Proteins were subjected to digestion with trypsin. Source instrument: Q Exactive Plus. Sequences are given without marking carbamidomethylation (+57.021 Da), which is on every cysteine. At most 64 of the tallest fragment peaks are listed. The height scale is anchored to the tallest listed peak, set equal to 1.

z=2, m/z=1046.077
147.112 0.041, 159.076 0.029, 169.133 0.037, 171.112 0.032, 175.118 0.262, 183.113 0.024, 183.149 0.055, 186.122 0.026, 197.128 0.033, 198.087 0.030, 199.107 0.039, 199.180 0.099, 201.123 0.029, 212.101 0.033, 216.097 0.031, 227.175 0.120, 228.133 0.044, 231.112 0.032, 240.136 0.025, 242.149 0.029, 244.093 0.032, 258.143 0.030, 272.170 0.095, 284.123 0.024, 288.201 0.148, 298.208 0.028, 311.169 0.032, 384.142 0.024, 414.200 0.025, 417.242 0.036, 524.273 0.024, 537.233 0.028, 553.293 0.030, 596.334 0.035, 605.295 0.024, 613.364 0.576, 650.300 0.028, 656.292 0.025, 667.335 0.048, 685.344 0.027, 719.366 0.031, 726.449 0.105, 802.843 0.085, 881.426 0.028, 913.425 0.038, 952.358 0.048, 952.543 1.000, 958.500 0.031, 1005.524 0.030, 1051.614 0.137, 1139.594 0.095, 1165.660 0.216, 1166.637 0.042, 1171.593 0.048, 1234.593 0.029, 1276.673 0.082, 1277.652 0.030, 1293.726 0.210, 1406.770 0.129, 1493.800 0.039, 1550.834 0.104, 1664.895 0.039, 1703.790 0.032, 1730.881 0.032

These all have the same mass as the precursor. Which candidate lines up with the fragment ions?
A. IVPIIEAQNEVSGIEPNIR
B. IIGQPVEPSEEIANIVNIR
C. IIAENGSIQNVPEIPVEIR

Answer: C
Counting the matched b and y ions gives 3 for A, 3 for B and 15 for C.

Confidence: almost certain, 99%
Annotated peaks: int. VP-CO = 169.133 | y1 = 175.118 | int. SI-H2O = 183.113 | int. VP = 197.128 | a2 = 199.180 | int. SI = 201.123 | int. EN-CO = 216.097 | b2 = 227.175 | int. IQ = 242.149 | int. EN = 244.093 | int. GSI = 258.143 | y2 = 288.201 | b3 = 298.208 | int. NVP = 311.169 | y3 = 417.242 | b5-NH3 = 524.273 | y5-NH3 = 596.334 | y5 = 613.364 | b7-H2O = 667.335 | b7 = 685.344 | y6 = 726.449 | y8 = 952.543 | y9 = 1051.614 | b11 = 1139.594 | y10 = 1165.660 | y11-NH3 = 1276.673 | y11 = 1293.726 | y14 = 1550.834 | y15 = 1664.895